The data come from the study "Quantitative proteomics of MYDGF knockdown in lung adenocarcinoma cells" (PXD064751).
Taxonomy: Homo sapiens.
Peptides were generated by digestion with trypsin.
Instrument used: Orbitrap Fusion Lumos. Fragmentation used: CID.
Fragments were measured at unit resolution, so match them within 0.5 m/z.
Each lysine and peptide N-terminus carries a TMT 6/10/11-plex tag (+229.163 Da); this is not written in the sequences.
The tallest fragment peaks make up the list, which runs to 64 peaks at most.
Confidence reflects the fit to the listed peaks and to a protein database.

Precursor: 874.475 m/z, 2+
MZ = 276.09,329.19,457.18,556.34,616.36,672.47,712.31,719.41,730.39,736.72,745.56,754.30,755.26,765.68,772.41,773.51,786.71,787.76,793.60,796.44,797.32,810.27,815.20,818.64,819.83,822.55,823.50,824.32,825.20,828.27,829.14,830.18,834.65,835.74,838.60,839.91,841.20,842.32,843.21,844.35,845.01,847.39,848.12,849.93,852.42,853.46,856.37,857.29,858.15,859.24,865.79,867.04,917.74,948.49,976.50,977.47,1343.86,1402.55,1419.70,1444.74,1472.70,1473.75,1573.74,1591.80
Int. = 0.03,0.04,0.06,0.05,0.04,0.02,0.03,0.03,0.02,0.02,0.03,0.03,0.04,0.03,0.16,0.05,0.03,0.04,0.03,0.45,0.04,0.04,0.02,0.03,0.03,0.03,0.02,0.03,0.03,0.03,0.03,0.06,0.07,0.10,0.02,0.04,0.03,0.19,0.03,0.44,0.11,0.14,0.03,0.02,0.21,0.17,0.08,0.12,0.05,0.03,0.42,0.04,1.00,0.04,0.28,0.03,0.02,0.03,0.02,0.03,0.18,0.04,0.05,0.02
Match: VQVYQEPNRETR, probability 0.99
Chemical formula: C72[13C]4H123N22[15N]O24
Intensity explained: 30%
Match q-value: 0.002
Protein: Phosphoribosyl pyrophosphate synthase-associated protein 2 (PRPSAP2, O60256)
Precursor neutral mass: 1746.935 Da
Order not shown by the fragments: P7-E10
Peaks accounted for:
276.09 y_2
772.41 y_6
1419.70 y_11
329.19 b_1
457.18 b_2
556.34 b_3
719.41 b_4
847.39 b_5
976.50 b_6
1472.70 b_10
1573.74 b_11
754.30 y_6-18
755.26 y_6-17
1402.55 y_11-17
948.49 a_6
1444.74 a_10
865.79 precursor-18^2
773.51 y_6 13C
977.47 b_6 13C
1473.75 b_10 13C